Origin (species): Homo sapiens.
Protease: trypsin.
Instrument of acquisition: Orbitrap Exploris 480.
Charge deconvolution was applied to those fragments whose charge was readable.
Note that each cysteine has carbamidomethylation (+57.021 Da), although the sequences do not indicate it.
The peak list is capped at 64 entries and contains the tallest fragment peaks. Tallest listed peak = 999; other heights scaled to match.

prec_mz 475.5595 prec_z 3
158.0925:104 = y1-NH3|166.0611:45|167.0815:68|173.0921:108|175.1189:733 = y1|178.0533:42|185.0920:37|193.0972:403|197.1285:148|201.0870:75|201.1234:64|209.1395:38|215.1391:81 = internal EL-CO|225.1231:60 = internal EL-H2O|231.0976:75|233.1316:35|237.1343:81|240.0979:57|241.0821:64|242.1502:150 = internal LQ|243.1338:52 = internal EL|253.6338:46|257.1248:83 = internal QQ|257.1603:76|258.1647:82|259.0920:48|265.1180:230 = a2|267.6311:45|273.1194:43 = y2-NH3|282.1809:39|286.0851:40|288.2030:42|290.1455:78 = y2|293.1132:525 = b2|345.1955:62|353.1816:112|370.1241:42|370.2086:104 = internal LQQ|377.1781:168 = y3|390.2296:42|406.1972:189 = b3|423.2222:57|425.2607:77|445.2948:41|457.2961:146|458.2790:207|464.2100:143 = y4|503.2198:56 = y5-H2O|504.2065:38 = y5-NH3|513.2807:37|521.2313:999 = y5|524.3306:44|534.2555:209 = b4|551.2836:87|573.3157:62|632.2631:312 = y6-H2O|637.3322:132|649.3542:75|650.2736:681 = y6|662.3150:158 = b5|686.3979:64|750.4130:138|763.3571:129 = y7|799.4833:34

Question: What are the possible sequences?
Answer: {"YELQQLEGSSDR": "very high"}

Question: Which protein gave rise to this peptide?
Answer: DNA repair protein RAD50 (RAD50, Q92878), residues 462 to 473.

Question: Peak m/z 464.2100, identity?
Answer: It is y4 at m/z 464.2100: the last 4 residues (SSDR), charge 1+.